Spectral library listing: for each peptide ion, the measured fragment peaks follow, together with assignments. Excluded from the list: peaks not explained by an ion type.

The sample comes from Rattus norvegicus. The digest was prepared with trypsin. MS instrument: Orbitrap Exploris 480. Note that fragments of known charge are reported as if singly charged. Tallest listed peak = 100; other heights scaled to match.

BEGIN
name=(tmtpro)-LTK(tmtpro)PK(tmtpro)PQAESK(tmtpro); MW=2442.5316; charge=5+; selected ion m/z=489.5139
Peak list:
297.155	12 = int. PQA
305.214	100 = intact tag
418.297	19 = b1
425.239	31 = y5-NH3 2+
451.320	20 = y1
538.351	30 = y2
951.646	64 = b3
1453.002	19 = a5
1481.001	44 = b5
END
Match confidence: 98%

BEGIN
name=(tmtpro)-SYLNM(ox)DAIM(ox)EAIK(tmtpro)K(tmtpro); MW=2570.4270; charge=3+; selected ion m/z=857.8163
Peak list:
305.214	31 = intact tag
392.246	100 = b1
451.319	73 = y1
527.314	30 = a2
555.311	43 = b2
598.893	32 = y5 2+
668.393	81 = b3
782.438	41 = b4
883.618	79 = y2
980.496	74 = b6-CH4SO
1051.534	33 = b7-CH4SO
1115.538	47 = b7
1343.817	30 = y6
END
Match confidence: 99%

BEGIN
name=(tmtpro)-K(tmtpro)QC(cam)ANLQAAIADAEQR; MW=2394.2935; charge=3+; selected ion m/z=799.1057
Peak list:
175.118	26 = y1
286.150	11 = y2-NH3
303.176	62 = y2
305.213	4 = intact tag
369.261	7 = b1 2+
433.290	8 = b2 2+
503.256	100 = y4
513.304	12 = b3 2+
548.822	8 = b4 2+
618.280	6 = y5
689.320	26 = y6
788.937	4 = b9-NH3 2+
802.403	20 = y7
873.440	34 = y8
944.476	54 = y9
1072.534	31 = y10
1185.618	8 = y11
1210.680	91 = b5
1323.766	31 = b6
1451.820	72 = b7
1522.860	44 = b8
1593.898	24 = b9
END
Match confidence: 99%